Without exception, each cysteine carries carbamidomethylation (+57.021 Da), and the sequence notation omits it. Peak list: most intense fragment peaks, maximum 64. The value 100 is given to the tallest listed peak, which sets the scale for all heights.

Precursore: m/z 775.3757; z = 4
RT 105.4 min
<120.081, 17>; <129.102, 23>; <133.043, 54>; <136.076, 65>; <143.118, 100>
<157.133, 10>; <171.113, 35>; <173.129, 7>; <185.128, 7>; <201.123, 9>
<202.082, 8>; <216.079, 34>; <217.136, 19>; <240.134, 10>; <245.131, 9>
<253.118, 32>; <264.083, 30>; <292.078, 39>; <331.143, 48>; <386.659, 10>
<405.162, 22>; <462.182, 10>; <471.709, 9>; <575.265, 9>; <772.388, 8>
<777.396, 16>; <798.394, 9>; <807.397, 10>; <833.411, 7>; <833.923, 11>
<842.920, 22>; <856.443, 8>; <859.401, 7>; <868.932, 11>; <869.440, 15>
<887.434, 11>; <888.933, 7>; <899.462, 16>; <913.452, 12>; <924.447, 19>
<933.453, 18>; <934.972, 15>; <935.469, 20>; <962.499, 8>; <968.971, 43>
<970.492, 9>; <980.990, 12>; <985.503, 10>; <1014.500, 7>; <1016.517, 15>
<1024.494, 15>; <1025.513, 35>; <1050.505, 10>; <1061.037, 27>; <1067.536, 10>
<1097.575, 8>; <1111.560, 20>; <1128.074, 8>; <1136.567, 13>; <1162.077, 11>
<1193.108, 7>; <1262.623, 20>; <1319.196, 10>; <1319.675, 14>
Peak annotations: 120.081: F immonium, 133.043: C(cam) immonium, 136.076: Y immonium, 143.118: a2, 157.133: internal AI-CO, 171.113: b2, 173.129: internal LS-CO, 185.128: internal AI, 201.123: internal LS, 202.082: internal SN, 217.136: internal ML-CO, 245.131: internal ML, 253.118: y2, 264.083: internal CM-CO, 292.078: internal CM, 331.143: b3, 405.162: internal CML, 462.182: b4, 575.265: b5, 833.411: y13^2, 868.932: y14^2, 869.440: y14^2 iso1, 887.434: y7, 924.447: y15-H2O^2, 933.453: y15^2, 968.971: y16^2, 1016.517: y17-H2O^2, 1024.494: y8, 1025.513: y17^2, 1061.037: y18^2, 1111.560: y19^2, 1162.077: y20^2, 1262.623: y22^2
Call: AVCMLSNTTAIAEAWARLDHKFDLMYA
Match confidence: 0.99
Mods: only the fixed ones; Molecular formula: C137H212N36O40S3; Monoisotopic mass: 3097.4824 Da; Precursor error: -2.8 ppm; Backbone bonds with an ion: 15 of 26; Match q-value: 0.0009; Measured neutral mass: 3097.474 Da; Order taken from the database: A1-V2, S6-N7, W15-D19, K21-M25, Y26-A27

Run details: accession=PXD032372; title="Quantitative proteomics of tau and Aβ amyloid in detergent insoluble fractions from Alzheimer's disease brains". Organism of origin: Homo sapiens. Sample conditions: material: frontal cortex; clinical group: Alzheimer's disease. The sample was digested using Lys-N. MS instrument: Orbitrap Eclipse | fragmentation: HCD.